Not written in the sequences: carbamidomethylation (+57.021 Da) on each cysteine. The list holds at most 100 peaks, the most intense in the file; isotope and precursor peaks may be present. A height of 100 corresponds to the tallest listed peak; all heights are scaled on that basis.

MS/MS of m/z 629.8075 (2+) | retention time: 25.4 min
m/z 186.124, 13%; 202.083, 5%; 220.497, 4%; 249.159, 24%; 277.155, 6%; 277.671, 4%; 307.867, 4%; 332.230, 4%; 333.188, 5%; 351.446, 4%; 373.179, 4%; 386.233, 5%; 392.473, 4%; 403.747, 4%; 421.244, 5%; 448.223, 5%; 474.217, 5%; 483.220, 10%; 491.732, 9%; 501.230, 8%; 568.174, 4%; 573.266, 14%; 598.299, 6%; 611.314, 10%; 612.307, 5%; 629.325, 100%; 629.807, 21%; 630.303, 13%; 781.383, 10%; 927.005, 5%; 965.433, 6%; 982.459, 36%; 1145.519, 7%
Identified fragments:
* 781.383 = y(6)
* 982.459 = y(8)
* 491.732 = y(8)^2+
* 1145.519 = y(9)
* 573.266 = y(9)^2+
* 277.155 = b(2)
* 965.433 = y(8)-17
* 483.220 = y(8)-17^2+
* 249.159 = a(2)
* 629.807 = precursor^2+
* 202.083 = internal SN
* 630.303 = precursor^2+ isotope
Putative IDs: {"LYSNSEFKDR": "90%"}
Share of listed intensity explained: 43%
Neutral mass: 1257.600 Da
Residues the ladder does not order: S3-N4, S5-R10

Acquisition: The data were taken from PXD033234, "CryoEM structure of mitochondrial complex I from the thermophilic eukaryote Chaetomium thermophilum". Species sampled: Thermochaetoides thermophila. Mitochondrial complex I was purified from the thermophilic fungus Chaetomium thermophilum for a cryo-EM structure study. A single proteomic run checks the protein composition of the purified complex. Sample details: material: purified mitochondrial complex I. Cleaved with trypsin. The instrument was Orbitrap Fusion Lumos, and the fragmentation method was HCD.